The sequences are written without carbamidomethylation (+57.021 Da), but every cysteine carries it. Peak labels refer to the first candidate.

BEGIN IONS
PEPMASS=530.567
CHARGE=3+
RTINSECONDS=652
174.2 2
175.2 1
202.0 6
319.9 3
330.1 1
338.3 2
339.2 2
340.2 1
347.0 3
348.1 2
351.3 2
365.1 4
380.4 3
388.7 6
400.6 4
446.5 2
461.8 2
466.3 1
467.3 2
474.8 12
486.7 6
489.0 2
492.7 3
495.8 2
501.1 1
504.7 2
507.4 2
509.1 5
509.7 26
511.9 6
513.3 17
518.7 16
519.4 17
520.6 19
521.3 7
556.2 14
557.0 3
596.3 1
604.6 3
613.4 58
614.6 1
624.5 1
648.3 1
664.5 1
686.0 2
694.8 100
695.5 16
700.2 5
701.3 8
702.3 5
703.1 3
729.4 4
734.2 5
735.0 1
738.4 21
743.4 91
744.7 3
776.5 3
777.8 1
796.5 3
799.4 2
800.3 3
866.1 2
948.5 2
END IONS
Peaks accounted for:
y4	519.4
y6 +QE	776.5
y6^2	388.7
y8 +GD	948.5
y8^2	474.8
y9^2 +Y	556.2
y10^2 +N	613.4
y11^2 +Y	694.8
y12^2 +S	738.4
b2 +NS	202.0
b3 +Y	365.1
b3-H2O	347.0
a2	174.2
What it could be:
#1 NSYNYGDQESREK (high, 99%)
PTMs: none
Calculated mass: 1588.6754 Da
Share of listed intensity explained: 44%
Bond coverage: 7 of 12
Neutral mass: 1588.679 Da
Order not fixed by the main ion series: G6-D7, Q8-E9, S10-K13

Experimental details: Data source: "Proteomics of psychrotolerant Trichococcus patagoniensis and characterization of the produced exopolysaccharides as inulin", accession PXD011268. The sample was taken from Trichococcus patagoniensis. The sample: strain: DSM 18806T; material: cells; treatment: growth at 30 °C; extract: French press lysate, in-gel tryptic digest; fraction: gel slice a. Digest: trypsin. Spectra from LTQ Orbitrap, fragmentation method CID. Fragment tolerance: 0.5 m/z.